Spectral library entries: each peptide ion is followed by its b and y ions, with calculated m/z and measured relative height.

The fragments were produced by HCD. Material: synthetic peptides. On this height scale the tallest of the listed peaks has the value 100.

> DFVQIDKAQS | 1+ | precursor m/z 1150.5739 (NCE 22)
[
[1045.531, 100] b9+
[917.473, 97] b8+
[548.267, 33] y5+
[603.314, 31] b5+
[490.230, 29] b4+
[433.241, 26] y4+
[846.436, 20] b7+
[661.352, 16] y6+
[718.341, 16] b6+
[1035.547, 16] y9+
[789.410, 12] y7+
[362.171, 10] b3+
[888.479, 7] y8+
[263.103, 4] b2+
]

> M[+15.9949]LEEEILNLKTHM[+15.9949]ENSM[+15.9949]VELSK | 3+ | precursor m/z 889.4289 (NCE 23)
[
[1203.580, 100] y20++
[1139.059, 73] y19++
[953.474, 68] y16++
[1074.537, 51] y18++
[896.932, 48] y15++
[261.127, 43] b2+
[1010.016, 41] y17++
[390.169, 34] b3+
[783.369, 21] y13++
[761.339, 19] b6+
[874.423, 16] b7+
[648.255, 15] b5+
[519.212, 14] b4+
[839.911, 13] y14++
[719.321, 13] y12++
[1160.529, 10] b19++
[234.145, 9] y2+
[872.418, 9] b14++
[1260.122, 9] y21++
[668.797, 9] y11++
[147.113, 9] y1+
[347.229, 8] y3+
[1101.550, 7] b9+
[1052.493, 7] y9+
[923.450, 6] y8+
]

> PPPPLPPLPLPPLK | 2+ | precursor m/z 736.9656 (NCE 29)
[
[639.913, 100] y12++
[688.439, 56] y13++
[454.302, 29] y4+
[1278.818, 21] y12+
[1019.629, 18] b10+
[195.113, 13] b2+
[971.629, 10] y9+
[591.386, 9] y11++
[486.318, 7] y9++
[1181.766, 6] y11+
[357.250, 6] y3+
[147.113, 5] y1+
[502.302, 5] b5+
[809.492, 5] b8+
[1084.713, 3] y10+
[664.439, 3] y6+
[874.576, 2] y8+
[542.860, 2] y10++
[696.408, 1] b7+
]

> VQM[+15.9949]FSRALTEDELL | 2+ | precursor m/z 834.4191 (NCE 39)
[
[228.134, 100] b2+
[245.186, 41] y2+
[1294.610, 38] b11+
[949.492, 23] b8+
[132.102, 22] y1+
[836.408, 20] b7+
[375.170, 20] b3+
[418.708, 13] b7++
[1423.652, 12] b12+
[765.371, 12] b6+
[1293.668, 10] y11+
[1146.600, 8] y10+
[475.250, 4] b8++
]

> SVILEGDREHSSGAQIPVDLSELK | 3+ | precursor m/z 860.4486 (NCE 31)
[
[900.504, 100] y8+
[783.879, 64] b15++
[300.192, 31] b3+
[187.108, 28] b2+
[719.850, 27] b14++
[840.421, 23] b16++
[589.356, 17] y5+
[1140.577, 13] y21++
[260.197, 13] y2+
[684.331, 13] b13++
[1013.588, 12] y9+
[1084.035, 12] y20++
[450.755, 11] y8++
[612.304, 10] b11++
[704.383, 10] y6+
[1019.514, 10] y19++
[476.271, 10] y4+
[568.788, 8] b10++
[147.113, 7] y1+
[1197.119, 6] y22++
[1136.569, 6] b10+
[999.511, 6] b9+
[413.276, 5] b4+
[803.451, 5] y7+
[655.820, 4] b12++
[995.995, 4] b19++
[1269.705, 4] y12+
[1356.737, 3] y13+
[933.489, 3] y17++
[389.239, 3] y3+
[1679.835, 3] b16+
[855.439, 3] y16++
[1438.692, 3] b14+
[1443.769, 2] y14+
[1223.601, 2] b11+
[1212.683, 2] y11+
[1160.574, 2] b22++
[870.468, 2] b8+
[542.318, 2] b5+
[1566.751, 1] b15+
[938.482, 1] b18++
[714.367, 1] b7+
[790.918, 1] y15++
[1096.053, 1] b21++
[507.298, 1] y9++
[599.340, 1] b6+
]

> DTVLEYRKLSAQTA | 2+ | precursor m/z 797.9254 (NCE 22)
[
[753.402, 100] b13++
[740.412, 83] y13++
[702.878, 71] b12++
[1118.620, 39] b9+
[316.150, 25] b3+
[429.234, 24] b4+
[1037.574, 23] y9+
[1166.616, 20] y10+
[1276.690, 20] b11+
[477.230, 19] y5+
[640.354, 18] y11++
[558.277, 17] b5+
[689.888, 14] y12++
[319.161, 13] y3+
[1279.700, 12] y11+
[1005.536, 12] b8+
[1205.652, 10] b10+
[583.812, 9] y10++
[874.510, 9] y8+
[721.340, 9] b6+
[718.409, 8] y7+
[191.103, 7] y2+
[217.082, 7] b2+
[590.314, 6] y6+
]

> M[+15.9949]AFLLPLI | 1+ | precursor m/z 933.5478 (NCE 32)
[
[366.148, 100] b3+
[479.232, 37] b4+
[219.080, 35] b2+
[342.239, 27] y3+
[455.323, 9] y4+
[245.186, 9] y2+
[592.316, 7] b5+
]

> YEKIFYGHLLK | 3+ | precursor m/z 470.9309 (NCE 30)
[
[559.840, 100] y9++
[567.361, 88] y5+
[730.425, 72] y6+
[877.493, 65] y7+
[147.113, 62] y1+
[624.361, 55] y10++
[293.113, 53] b2+
[519.756, 39] b8++
[990.577, 37] y8+
[534.292, 32] b4+
[260.197, 31] y2+
[439.250, 30] y7++
[576.298, 27] b9++
[373.281, 26] y3+
[495.792, 25] y8++
[255.674, 25] y4++
[510.340, 24] y4+
[365.716, 24] y6++
[681.361, 18] b5+
[284.184, 17] y5++
[421.208, 15] b3+
[901.445, 7] b7+
]

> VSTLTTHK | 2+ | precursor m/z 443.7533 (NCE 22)
[
[700.399, 100] y6+
[787.431, 63] y7+
[394.219, 60] y7++
[187.108, 58] b2+
[486.267, 55] y4+
[350.703, 47] y6++
[147.113, 18] y1+
]

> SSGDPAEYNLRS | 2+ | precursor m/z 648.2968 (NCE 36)
[
[949.474, 100] y8+
[652.341, 33] y5+
[852.421, 32] y7+
[781.384, 26] y6+
[175.071, 22] b2+
[475.241, 16] y8++
[489.278, 11] y4+
[347.120, 9] b4+
[1121.522, 9] y10+
[262.151, 6] y2+
[375.235, 6] y3+
[232.093, 4] b3+
[1064.501, 2] y9+
[515.210, 1] b6+
[106.050, 1] y1+
]

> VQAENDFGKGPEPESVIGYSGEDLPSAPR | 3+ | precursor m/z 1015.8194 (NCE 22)
[
[527.294, 100] y5+
[1248.585, 71] y12+
[1028.501, 49] y10+
[228.134, 46] b2+
[941.469, 45] y9+
[842.894, 39] b16++
[899.436, 35] b17++
[887.436, 33] y17++
[272.172, 33] y2+
[1361.670, 27] y13+
[681.338, 23] y13++
[1191.564, 22] y11+
[640.378, 21] y6+
[1409.662, 20] y27++
[1272.585, 20] b12+
[793.360, 20] b15++
[927.947, 19] b18++
[299.171, 17] b3+
[755.405, 16] y7+
[1009.479, 15] b19++
[749.844, 12] b14++
[428.214, 11] b4+
[1052.995, 11] b20++
[1260.082, 11] b24++
[804.352, 11] b7+
[884.447, 10] y8+
[989.469, 10] b9+
[657.284, 10] b6+
[1028.995, 9] y20++
[1121.553, 8] y22++
[1309.622, 6] y25++
[1195.087, 6] y23++
[1000.484, 6] y19++
[343.209, 6] y3+
[1374.143, 6] y26++
[624.796, 6] y12++
[1203.540, 5] b23++
[1046.490, 5] b10+
[430.241, 4] y4+
[542.257, 4] b5+
[636.796, 4] b12++
[596.286, 4] y11++
[1684.781, 4] b16+
[861.374, 4] b8+
[1252.601, 4] y24++
[1387.643, 3] b27++
[1146.027, 3] b22++
[1460.738, 2] y14+
[1498.681, 2] b14+
[1547.770, 2] y15+
[1081.505, 2] b21++
[774.389, 2] y15++
[730.873, 2] y14++
[1797.865, 2] b17+
[685.323, 2] b13++
[175.119, 2] y1+
[1093.042, 2] y21++
[1143.543, 2] b11+
[514.754, 2] y10++
[1854.887, 1] b18+
[1773.865, 1] y17+
[1585.713, 1] b15+
[264.150, 1] y5++
]

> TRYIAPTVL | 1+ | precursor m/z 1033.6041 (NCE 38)
[
[258.156, 100] b2+
[429.271, 77] y4+
[605.341, 57] b5+
[421.219, 37] b3+
[534.303, 30] b4+
[500.308, 26] y5+
]

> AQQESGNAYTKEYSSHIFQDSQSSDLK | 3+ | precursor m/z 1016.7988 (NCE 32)
[
[200.103, 100] b2+
[1154.532, 95] y10+
[260.197, 61] y2+
[764.378, 50] y7+
[328.162, 42] b3+
[1267.616, 37] y11+
[1007.464, 33] y9+
[879.405, 29] y8+
[1296.596, 29] y23++
[147.113, 27] y1+
[549.288, 27] y5+
[1167.548, 23] y20++
[462.256, 20] y4+
[457.204, 19] b4+
[891.390, 16] b16++
[702.841, 12] y12++
[1132.029, 12] y19++
[1253.080, 12] y22++
[1050.498, 11] y18++
[1578.740, 11] y14+
[786.338, 11] b8+
[1404.675, 11] y12+
[746.357, 11] y13++
[1361.117, 11] y24++
[1491.707, 10] y13+
[375.224, 8] y3+
[1307.586, 8] b12+
[947.932, 7] b17++
[544.236, 7] b5+
[677.346, 6] y6+
[871.405, 6] y15++
[601.258, 5] b6+
]